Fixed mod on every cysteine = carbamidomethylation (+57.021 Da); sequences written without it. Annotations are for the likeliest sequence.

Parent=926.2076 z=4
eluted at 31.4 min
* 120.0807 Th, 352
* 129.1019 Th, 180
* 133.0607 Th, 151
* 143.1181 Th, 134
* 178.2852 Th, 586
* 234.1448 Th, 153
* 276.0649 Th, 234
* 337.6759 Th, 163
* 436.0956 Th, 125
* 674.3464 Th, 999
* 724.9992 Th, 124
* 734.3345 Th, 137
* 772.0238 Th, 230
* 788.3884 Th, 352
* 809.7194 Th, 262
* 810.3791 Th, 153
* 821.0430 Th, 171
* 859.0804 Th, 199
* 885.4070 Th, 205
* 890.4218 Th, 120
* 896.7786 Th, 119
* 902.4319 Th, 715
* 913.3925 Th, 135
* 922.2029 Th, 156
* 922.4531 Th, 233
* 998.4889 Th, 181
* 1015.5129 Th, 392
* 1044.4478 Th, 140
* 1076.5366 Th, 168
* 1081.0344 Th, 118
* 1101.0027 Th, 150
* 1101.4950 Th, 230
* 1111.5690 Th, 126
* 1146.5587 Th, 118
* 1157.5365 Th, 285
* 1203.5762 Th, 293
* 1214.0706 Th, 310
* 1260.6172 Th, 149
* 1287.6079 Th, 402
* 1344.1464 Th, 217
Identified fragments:
y2: 234.14
y6: 674.35
y6++: 337.68
y7: 788.39
y8: 902.43
y9: 1015.51
b2: 276.06
b3: 436.10
b16++: 1044.45
b17+++: 734.33
b18++: 1157.54
b18+++: 772.02
b19++: 1214.07
b19+++: 809.72
b20++: 1287.61
b21++: 1344.15
y1-H2O: 129.10
y8-NH3: 885.41
y9-NH3: 998.49
y10-NH3: 1111.57
imm. F: 120.08
Potential peptides:
1) DCCCTELQKQIEKHEQILLFLLNNPTNQSK (90%)
Molecular formula: C157H257N45O52S3 | Calculated mass: 3700.8011 Da | Precursor mass error: +0.0 ppm | Matched intensity: 64% | Backbone bonds with an ion: 12 of 29 | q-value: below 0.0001 | Protein: Tudor domain-containing protein 1 (Tdrd1, Q99MV1) | Protein positions: 1133-1162 | Species: Mus musculus | Observed mass: 3700.801 Da

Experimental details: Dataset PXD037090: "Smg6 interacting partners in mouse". Sample: Mus musculus. Recorded for this sample: material: chromatoid body from testis; genotype: control (Smg6 floxed, Ngn3-Cre negative); extract: DDX4 immunoprecipitation (chromatoid body isolation). The protein sample was treated with trypsin for digestion. For these measurements the instrument was LTQ Orbitrap Elite and fragmentation was done by HCD.